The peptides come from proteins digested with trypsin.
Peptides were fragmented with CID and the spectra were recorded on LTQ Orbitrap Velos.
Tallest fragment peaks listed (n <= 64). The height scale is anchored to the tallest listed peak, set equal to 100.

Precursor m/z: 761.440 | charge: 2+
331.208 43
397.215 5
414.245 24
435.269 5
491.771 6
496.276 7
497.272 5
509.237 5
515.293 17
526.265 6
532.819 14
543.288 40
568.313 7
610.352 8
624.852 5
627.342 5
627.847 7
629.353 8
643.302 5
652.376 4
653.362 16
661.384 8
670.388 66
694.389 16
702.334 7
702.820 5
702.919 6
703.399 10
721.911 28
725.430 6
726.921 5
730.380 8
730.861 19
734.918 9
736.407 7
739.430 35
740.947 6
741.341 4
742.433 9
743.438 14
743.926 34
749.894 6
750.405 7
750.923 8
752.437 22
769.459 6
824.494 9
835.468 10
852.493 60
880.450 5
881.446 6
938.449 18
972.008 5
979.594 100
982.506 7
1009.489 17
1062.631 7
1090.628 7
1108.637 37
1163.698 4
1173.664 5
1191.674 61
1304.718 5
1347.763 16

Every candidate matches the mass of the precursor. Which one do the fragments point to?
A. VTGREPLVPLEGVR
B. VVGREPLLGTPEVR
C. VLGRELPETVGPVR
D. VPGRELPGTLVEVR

Candidate A. Looking at matched b and y ions, we get 13 for A, 2 for B, 2 for C and 3 for D.

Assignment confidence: confident
Annotation:
  331.208 y3
  397.215 b4-NH3
  414.245 b4
  496.276 internal PLEGV
  515.293 a5
  526.265 b5-NH3
  543.288 b5
  624.852 b12++
  652.376 y6-H2O
  653.362 y6-NH3
  661.384 y12++
  670.388 y6
  703.399 y13-NH3++
  752.437 prec-H2O++
  769.459 y7
  824.494 a8
  835.468 b8-NH3
  852.493 b8
  979.594 y9
  1062.631 b10
  1090.628 y10-H2O
  1108.637 y10
  1173.664 b11-H2O
  1191.674 b11
  1347.763 b13